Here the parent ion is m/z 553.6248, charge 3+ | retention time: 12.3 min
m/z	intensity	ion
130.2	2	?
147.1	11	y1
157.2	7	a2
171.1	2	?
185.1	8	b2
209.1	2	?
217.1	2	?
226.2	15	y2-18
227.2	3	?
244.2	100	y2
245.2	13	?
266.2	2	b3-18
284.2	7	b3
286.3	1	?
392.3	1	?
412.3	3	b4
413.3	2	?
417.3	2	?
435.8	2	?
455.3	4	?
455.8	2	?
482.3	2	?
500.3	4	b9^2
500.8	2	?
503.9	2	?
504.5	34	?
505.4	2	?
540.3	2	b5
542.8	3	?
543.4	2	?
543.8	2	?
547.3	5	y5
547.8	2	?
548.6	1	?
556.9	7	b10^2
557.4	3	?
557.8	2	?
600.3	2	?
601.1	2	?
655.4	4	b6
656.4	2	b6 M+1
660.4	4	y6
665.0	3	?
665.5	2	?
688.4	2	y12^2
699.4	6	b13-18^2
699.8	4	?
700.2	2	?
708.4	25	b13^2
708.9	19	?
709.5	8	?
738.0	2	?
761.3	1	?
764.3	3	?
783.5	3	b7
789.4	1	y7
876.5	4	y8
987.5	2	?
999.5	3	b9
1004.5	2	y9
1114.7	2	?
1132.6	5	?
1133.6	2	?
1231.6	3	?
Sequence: SPVKQDKSEISTDPK
Confidence: 0.99
Monoisotopic mass: 1657.8523 Da
Mass error: +0.2 ppm
Backbone bonds with an ion: 11 of 14
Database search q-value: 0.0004
Measured neutral mass: 1657.853 Da
Order taken from the database: S1-P2, S11-D13

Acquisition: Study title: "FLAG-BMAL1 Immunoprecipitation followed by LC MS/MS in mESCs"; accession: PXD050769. The specimen is from Mus musculus. Sample conditions: strain: embryonic stem cells; material: nuclear extract; genotype: FLAG-BMAL1 expressing; treatment: anti-FLAG immunoprecipitation; extract: anti-FLAG pull-down, on-bead tryptic digest. Digestion enzyme: trypsin. The instrument was LTQ Orbitrap, and the fragmentation method was HCD. Fragment m/z values are accurate only to about 0.5.